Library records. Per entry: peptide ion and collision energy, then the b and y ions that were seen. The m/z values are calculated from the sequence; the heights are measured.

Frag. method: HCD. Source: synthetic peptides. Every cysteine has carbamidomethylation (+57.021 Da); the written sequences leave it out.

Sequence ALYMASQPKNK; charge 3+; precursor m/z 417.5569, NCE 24
147.113 [2] y1
185.128 [19] b2
261.156 [3] y2
348.192 [4] b3
351.201 [3] y6^2+
386.719 [22] y7^2+
452.239 [38] y8^2+
486.303 [17] y4
533.771 [100] y9^2+
590.313 [6] y10^2+
614.362 [2] y5
701.394 [13] y6
772.431 [34] y7
903.472 [6] y8

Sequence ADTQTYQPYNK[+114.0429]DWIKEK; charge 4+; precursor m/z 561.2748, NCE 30
147.113 [6] y1
187.071 [9] b2
276.155 [6] y2
288.119 [2] b3
352.211 [1] y5^2+
404.250 [10] y3
416.178 [2] b4
478.917 [11] y10^3+
517.225 [8] b5
517.334 [4] y4
530.793 [2] y7^2+
587.814 [9] y8^2+
669.346 [10] y9^2+
703.414 [6] y5
717.872 [100] y10^2+
781.902 [2] y11^2+
818.441 [5] y6
863.433 [3] y12^2+
913.957 [6] y13^2+
1060.579 [2] y7
1174.621 [4] y8
1434.738 [2] y10

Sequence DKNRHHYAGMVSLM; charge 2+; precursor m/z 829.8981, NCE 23
244.129 [1] b2
263.142 [3] y2
350.174 [3] y3
449.243 [3] y4
511.749 [4] b8^2+
514.273 [5] b4
540.260 [5] b9^2+
605.780 [27] b10^2+
637.305 [2] y6
651.332 [9] b5
655.315 [82] b11^2+
698.831 [50] b12^2+
708.342 [13] y7
755.373 [100] b13^2+
772.385 [31] y13^2+
788.391 [17] b6
871.405 [6] y8
951.454 [13] b7
1008.464 [8] y9
1022.492 [9] b8
1210.553 [3] b10
1309.622 [2] b11

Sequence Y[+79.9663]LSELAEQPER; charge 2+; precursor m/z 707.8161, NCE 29
175.119 [17] y1
304.162 [8] y2
357.121 [40] b2
401.214 [65] y3
444.153 [15] b3
529.273 [34] y4
573.196 [17] b4
658.315 [54] y5
686.280 [12] b5
729.353 [99] y6
757.317 [4] b6
842.437 [65] y7
971.479 [33] y8
1058.511 [100] y9

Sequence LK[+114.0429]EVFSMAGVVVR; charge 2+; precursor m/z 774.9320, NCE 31
175.119 [10] y1
274.187 [3] y2
356.229 [25] b2
373.256 [12] y3
472.324 [2] y4
485.272 [29] b3
529.346 [13] y5
584.340 [15] b4
600.383 [17] y6
718.390 [24] y12^2+
731.423 [23] y7
818.455 [54] y8
949.481 [3] b7
965.524 [82] y9
1020.518 [2] b8
1064.592 [56] y10
1176.608 [5] b10
1193.635 [100] y11

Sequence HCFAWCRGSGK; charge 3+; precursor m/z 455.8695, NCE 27
147.113 [12] y1
204.134 [5] y2
258.605 [1] b4^2+
291.166 [2] y3
298.097 [32] b2
332.663 [2] y6^2+
348.188 [5] y4
351.644 [2] b5^2+
425.703 [13] y7^2+
445.165 [12] b3
461.222 [14] y8^2+
504.289 [6] y5
509.710 [4] b7^2+
516.202 [24] b4
534.756 [50] y9^2+
538.221 [3] b8^2+
581.737 [13] b9^2+
610.248 [42] b10^2+
614.771 [100] y10^2+
664.320 [20] y6
702.282 [3] b5
850.399 [15] y7
921.436 [13] y8

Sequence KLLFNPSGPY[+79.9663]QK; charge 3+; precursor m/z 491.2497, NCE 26
147.113 [5] y1
242.186 [2] b2
275.171 [3] y2
308.131 [22] y4^2+
308.694 [4] b5^2+
336.641 [25] y5^2+
355.270 [7] b3
357.221 [1] b6^2+
400.737 [2] b7^2+
428.684 [46] y7^2+
429.248 [2] b8^2+
485.705 [3] y8^2+
502.339 [14] b4
518.201 [6] y3
615.254 [41] y4
616.382 [47] b5
672.275 [100] y5
759.307 [19] y6
800.466 [4] b7
856.360 [9] y7
857.488 [4] b8